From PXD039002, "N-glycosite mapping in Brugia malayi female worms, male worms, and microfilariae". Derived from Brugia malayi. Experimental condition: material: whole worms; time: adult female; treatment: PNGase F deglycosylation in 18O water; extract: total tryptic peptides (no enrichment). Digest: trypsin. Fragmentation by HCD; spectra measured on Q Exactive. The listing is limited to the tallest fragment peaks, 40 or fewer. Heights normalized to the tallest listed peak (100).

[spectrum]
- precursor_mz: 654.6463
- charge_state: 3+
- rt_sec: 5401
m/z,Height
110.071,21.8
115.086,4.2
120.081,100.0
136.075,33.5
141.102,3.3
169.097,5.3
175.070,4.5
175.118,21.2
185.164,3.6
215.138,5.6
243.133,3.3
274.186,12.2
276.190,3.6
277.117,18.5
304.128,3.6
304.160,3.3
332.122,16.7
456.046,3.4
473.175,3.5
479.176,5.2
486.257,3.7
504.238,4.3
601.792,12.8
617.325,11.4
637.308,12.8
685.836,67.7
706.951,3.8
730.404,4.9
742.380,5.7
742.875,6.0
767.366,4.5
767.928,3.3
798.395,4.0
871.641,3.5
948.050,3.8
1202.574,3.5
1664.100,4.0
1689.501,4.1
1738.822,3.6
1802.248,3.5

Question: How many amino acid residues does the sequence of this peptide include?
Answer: A total of 17 residues.

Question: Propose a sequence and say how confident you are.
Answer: DSFEIPAN(deam)GYHILEAER
ID confidence: very likely

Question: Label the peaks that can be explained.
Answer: imm H = 110.071; imm F = 120.081; imm Y = 136.075; int(PA-CO) = 141.102; int(PA) = 169.097; a2 = 175.070; y1 = 175.118; int(EI-CO) = 215.138; int(EI) = 243.133; int(FE) = 277.117; y2 = 304.160; b3-H2O = 332.122; int(N(deam)GYH) = 473.175; b4 = 479.176; y4 = 504.238; y10 2+ = 601.792; y5 = 617.325; y11 2+ = 637.308; y12 2+ = 685.836; y6 = 730.404; y13 2+ = 742.380; y13 2+ isotope = 742.875; y14-NH3 2+ = 798.395; y10 = 1202.574

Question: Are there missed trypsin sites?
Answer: None present.